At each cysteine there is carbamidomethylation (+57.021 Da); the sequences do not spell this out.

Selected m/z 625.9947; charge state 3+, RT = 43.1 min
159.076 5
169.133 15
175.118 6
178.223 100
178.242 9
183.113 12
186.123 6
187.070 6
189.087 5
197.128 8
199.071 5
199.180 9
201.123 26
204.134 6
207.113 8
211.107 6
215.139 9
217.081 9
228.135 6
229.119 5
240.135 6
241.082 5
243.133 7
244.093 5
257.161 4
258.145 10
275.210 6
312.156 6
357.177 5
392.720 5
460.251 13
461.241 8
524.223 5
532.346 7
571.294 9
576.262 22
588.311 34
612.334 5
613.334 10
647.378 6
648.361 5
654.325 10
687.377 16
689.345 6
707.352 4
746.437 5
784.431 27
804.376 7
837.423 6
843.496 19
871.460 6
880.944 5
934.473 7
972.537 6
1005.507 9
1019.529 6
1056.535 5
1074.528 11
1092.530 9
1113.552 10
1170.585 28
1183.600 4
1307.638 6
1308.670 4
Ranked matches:
1) VQDLIHGGGGASPVQSPTR - 0.99
Modifications: none; Error: +1.3 ppm; Backbone bonds with an ion: 12 of 18; Order not shown by the fragments: V1-Q2, D3-I5, S16-T18
Explained peaks: {"y5": 588.311, "y13": 1170.585, "y7": 784.431, "y6": 687.377, "y4": 460.251, "b12-H2O": 1074.528, "y14 2+": 654.325, "y12": 1113.552, "b11": 1005.507, "b12": 1092.530, "b10": 934.473, "b2": 228.135, "b2-NH3": 211.107, "y1": 175.118, "y14": 1307.638, "y8": 871.460, "internal-QDL": 357.177, "y7 2+": 392.720, "y11": 1056.535}

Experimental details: Sampled organism(s): Arabidopsis thaliana. The study asks whether the Arabidopsis histone chaperone ASF1 works with the HIRA (H3.3) or CAF-1 (H3.1) deposition pathway. Immunoprecipitation-mass spectrometry of tagged ASF1A and ASF1B from inflorescences identified interacting proteins, alongside genetic, chromatin and transcriptomic analyses of asf1 mutants. Protease used: trypsin. Fragmentation mode: HCD.